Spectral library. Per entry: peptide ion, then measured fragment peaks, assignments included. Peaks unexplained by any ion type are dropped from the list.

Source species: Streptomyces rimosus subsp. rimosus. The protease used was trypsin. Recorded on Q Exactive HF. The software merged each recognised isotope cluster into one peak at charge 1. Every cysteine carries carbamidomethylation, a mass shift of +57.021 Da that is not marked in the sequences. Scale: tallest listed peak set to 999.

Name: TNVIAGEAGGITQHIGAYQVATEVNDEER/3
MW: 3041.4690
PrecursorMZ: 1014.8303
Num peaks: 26
216.099 999 b2
304.163 90 y2
315.168 840 b3
428.253 131 b4
433.206 141 y3
662.274 92 y5
761.344 169 y6
991.433 243 y8
1062.472 482 y9
1161.543 214 y10
1272.614 235 y24(2+)
1289.605 193 y11
1308.135 209 y25(2+)
1452.665 250 y12
1580.722 937 y14
1693.807 335 y15
1830.877 192 y16
2059.983 125 y18
2287.101 344 y21
2358.142 406 y22
2526.226 109 y24-H2O
2544.196 541 y24
2598.219 162 y25-NH3
2615.235 748 y25
2728.330 524 y26
2827.433 82 y27
Posterior probability: 99%

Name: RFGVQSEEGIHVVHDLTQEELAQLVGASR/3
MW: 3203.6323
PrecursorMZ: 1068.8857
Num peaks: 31
390.211 43 y4
801.461 45 y8
914.549 35 y9
1043.591 48 y10
1103.550 100 b10
1172.631 60 y11
1240.611 258 b11
1283.662 28 y12-NH3
1300.690 53 y12
1311.683 45 a12
1339.679 202 b12
1401.740 121 y13
1410.754 25 a13
1438.748 181 b13
1514.816 102 y14
1547.810 33 a14
1575.807 62 b14
1629.847 138 y15
1690.833 199 b15
1766.908 199 y16
1803.917 75 b16
1865.973 66 y17
1886.955 49 b17-H2O
2033.028 45 b18
2102.091 32 y19
2162.062 47 b19
2291.109 70 b20
2404.198 54 b21
2475.229 28 b22
2815.433 34 b25
3204.650 999 prec
Posterior probability: 99%